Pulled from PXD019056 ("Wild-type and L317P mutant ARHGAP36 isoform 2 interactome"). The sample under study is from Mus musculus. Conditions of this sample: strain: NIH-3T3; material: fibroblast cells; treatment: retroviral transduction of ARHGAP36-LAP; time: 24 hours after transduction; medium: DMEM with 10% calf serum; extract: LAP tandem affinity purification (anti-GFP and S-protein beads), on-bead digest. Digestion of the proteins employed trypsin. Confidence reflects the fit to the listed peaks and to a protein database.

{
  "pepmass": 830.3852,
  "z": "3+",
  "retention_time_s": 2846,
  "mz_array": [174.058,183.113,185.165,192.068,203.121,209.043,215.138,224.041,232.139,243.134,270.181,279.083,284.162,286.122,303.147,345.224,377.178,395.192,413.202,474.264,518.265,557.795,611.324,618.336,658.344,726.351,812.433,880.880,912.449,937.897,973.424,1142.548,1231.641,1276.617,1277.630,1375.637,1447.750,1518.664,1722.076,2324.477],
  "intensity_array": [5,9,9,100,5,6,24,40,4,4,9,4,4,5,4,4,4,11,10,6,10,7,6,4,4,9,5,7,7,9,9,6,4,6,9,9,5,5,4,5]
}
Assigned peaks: a2 (215.138); y2 (232.139); b2 (243.134); y3 (345.224); b4-H2O (413.202); y4 (474.264); y5 (611.324); y6 (726.351); y15++ (880.880); y8 (912.449); y16++ (937.897); y17++ (973.424); y10 (1142.548); y13 (1518.664)
Proposed peptides:
1. EISTLANNQC[Propionamide]MATESVDHELGR, near certain, 99%
Molecular formula: C100H165N31O39S2
Bond coverage: 12 of 21
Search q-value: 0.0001
Species: Mus musculus
Observed mass: 2488.134 Da
Order taken from the database: E1-I2, S3-L5, N8-Q9, C10-A12, T13-E14, S15-V16, G21-R22